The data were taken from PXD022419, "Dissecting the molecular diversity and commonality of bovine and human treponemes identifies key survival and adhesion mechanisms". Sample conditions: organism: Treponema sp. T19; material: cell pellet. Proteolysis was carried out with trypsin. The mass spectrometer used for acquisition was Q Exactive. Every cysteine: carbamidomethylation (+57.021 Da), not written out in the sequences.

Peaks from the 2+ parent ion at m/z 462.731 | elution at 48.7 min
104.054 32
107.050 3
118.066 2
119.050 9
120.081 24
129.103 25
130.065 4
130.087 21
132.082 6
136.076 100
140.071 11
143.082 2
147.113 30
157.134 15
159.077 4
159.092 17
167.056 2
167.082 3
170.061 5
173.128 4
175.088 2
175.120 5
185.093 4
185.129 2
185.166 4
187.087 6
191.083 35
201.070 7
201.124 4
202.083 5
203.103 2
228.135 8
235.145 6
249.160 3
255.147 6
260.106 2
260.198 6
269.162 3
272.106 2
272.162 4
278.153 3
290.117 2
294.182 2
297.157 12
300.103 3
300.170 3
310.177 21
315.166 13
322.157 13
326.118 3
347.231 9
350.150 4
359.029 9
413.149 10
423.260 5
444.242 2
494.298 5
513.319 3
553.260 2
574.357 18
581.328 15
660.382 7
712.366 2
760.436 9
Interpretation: [-17.0265]-QTMSALYK (confidence 0.99)
Modifications: cyclisation to pyroglutamate on the N-terminus
Elemental formula: C41H65N9O13S
Bonds covered: 6 of 7
Precursor neutral mass: 923.447 Da
Order not shown by the fragments: Q1-T2
Fragment matches: imm. M at 104.054; y1-H2O at 129.103; y1-NH3 at 130.087; imm. Y at 136.076; y1 at 147.113; int. AL-CO at 157.134; int. SA at 159.077; a2 at 185.093; int. AL at 185.129; int. MSA-H2O at 272.106; int. SAL at 272.162; int. MSA at 290.117; y2 at 310.177; b3-H2O at 326.118; b4-H2O at 413.149; y3 at 423.260; y4 at 494.298; y5 at 581.328; y6 at 712.366